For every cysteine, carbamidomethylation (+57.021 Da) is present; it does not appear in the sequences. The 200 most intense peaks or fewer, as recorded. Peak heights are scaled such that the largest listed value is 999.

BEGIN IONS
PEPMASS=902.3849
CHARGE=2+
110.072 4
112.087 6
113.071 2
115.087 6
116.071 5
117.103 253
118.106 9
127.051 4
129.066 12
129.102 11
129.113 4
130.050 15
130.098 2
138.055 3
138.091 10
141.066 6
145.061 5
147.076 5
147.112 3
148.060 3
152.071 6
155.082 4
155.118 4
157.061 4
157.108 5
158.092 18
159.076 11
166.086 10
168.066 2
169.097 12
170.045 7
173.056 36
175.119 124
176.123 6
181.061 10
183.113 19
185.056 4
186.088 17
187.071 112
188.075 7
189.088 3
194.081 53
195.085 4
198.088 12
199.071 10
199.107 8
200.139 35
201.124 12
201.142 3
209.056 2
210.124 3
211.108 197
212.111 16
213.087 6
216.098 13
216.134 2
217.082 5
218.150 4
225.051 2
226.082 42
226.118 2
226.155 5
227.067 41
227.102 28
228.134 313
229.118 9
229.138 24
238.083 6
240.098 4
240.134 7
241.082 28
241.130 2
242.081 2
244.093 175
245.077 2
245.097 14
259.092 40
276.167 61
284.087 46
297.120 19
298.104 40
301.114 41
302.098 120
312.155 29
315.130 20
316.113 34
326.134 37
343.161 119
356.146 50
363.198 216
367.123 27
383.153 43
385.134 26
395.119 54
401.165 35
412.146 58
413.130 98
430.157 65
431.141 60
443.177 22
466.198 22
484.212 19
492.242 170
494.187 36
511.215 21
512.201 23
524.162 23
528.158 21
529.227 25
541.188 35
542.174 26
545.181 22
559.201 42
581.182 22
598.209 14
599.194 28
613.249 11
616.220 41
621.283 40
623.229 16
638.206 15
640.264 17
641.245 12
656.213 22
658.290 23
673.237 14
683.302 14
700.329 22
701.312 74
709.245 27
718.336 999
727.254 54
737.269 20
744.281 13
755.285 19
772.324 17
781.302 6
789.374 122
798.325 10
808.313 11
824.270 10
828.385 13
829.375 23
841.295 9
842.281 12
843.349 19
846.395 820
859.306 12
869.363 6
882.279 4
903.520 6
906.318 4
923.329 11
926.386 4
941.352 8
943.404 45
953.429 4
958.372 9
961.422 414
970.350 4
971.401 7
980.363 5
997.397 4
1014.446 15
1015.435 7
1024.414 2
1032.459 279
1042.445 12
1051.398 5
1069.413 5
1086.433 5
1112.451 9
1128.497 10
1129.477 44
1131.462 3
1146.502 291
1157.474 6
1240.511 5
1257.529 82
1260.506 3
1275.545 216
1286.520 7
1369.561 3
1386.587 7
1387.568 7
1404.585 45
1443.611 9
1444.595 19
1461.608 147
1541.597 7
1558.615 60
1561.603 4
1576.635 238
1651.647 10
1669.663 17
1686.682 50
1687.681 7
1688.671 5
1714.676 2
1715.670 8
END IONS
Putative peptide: VQDGEENADGAPEESTR
Chance of being right: 0.99
Also possible: n/a
Chemical formula: C70H110N22O34 | Monoisotopic mass: 1802.7555 Da | Precursor mass error: -0.1 ppm | Intensity explained: 79% | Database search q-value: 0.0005 | Neutral mass: 1802.755 Da | Order not fixed by the main ion series: V1-Q2
Peak identities:
718.336,y6
846.395,y8
961.422,y9
228.134,b2
1146.502,y11
1032.459,y10
1576.635,y15
1275.545,y12
363.198,y3
211.108,b2-NH3
244.093,internal QD
492.242,y4
1461.608,y14
175.119,y1
789.374,y7
302.098,internal DGE
343.161,b3
187.071,internal GE
1257.529,y12-H2O
701.312,y6-NH3
430.157,internal QDGE
276.167,y2
1558.615,y15-H2O
431.141,internal DGEE
356.146,internal PEE
1686.682,y16-H2O
284.087,internal DGE-H2O
943.404,y9-H2O
1404.585,y13
1129.477,y11-NH3
383.153,b4-NH3
301.114,internal QDG
621.283,y5
298.104,internal GEE-H2O
259.092,internal EE
326.134,b3-NH3
173.056,internal DG
200.139,a2
316.113,internal GEE
241.082,internal EE-H2O
227.102,internal PE
529.227,b5
229.138,b2 iso1
512.201,b5-NH3
829.375,y8-NH3
443.177,internal PEES
700.329,y6-H2O
511.215,b5-H2O
315.130,internal ENA
755.285,b7-NH3
1444.595,y14-NH3
297.120,internal ENA-H2O
843.349,b8
158.092,y1-NH3
186.088,internal NA
212.111,b2-NH3 iso1
1014.446,y10-H2O
245.097,internal QD iso1
828.385,y8-H2O
216.098,internal QD-CO
129.066,internal GA
169.097,internal AP
641.245,b6-NH3
159.076,internal GE-CO
199.071,internal ES-H2O
1128.497,y11-H2O
958.372,b9
941.352,b9-NH3
199.107,internal PE-CO
1015.435,y10-NH3
188.075,internal GE iso1
1387.568,y13-NH3
1687.681,y16-H2O iso1
1386.587,y13-H2O
176.123,y1 iso1
112.087,imm. R-NH3
145.061,internal DG-CO
1069.413,b11-NH3
1688.671,y16-H2O iso2
217.082,internal ES
1086.433,b11
157.108,y1-H2O
129.113,imm. R
210.124,b2-H2O
189.088,internal ST
201.142,a2 iso1
226.118,internal GAP

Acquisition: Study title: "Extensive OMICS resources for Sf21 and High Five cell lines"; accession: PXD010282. The study's record names Spodoptera frugiperda and Trichoplusia ni. Conditions of this sample: strain: Sf21; material: cells; extract: tryptic peptides, high pH reversed-phase prefractionated; method: MaxQuant Andromeda peak list, HCD FTMS. Peptides were produced with trypsin as the protease. Multiply charged fragments may be listed at their singly charged m/z, since the data were charge-deconvoluted.